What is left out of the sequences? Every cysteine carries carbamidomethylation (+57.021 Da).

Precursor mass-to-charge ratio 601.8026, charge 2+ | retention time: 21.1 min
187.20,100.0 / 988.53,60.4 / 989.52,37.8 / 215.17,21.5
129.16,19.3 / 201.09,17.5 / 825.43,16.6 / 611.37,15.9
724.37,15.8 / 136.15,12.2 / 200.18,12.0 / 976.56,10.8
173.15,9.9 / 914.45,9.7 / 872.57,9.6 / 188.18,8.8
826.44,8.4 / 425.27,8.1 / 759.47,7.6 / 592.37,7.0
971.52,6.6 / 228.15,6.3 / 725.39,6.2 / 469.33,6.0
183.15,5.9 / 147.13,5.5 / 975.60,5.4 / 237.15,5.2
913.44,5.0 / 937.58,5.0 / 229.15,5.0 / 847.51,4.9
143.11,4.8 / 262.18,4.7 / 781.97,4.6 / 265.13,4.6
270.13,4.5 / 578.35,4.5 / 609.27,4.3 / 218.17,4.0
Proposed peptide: TIYTLGEYDK
Certainty: 0.99
Modifications: none
Elemental formula: C55H83N11O19
Calculated monoisotopic mass: 1201.5867 Da
Taxon: Nitrosopumilus maritimus
Residues whose order the peaks leave open: T1-I2, G6-E7
Labelled peaks:
y(1): 147.13
y(2): 262.18
y(3): 425.27
y(5): 611.37
y(6): 724.37
y(7): 825.43
y(8): 988.53
b(2): 215.17
b(5): 592.37
y(1)-H2O: 129.16
y(8)-NH3: 971.52
a(2): 187.20
a(8): 913.44
Y immonium: 136.15
y(6) iso1: 725.39
y(7) iso1: 826.44
y(8) iso1: 989.52

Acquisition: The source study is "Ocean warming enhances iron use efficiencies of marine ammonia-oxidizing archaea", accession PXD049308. The sample material stems from Nitrosopumilus maritimus SCM1. Sample details: strain: SCM1; material: whole cells; medium: trace metal clean medium with 1 mM ammonia. Protein digestion was performed with trypsin. Instrument used: Orbitrap Fusion. Fragment m/z values are accurate only to about 0.5.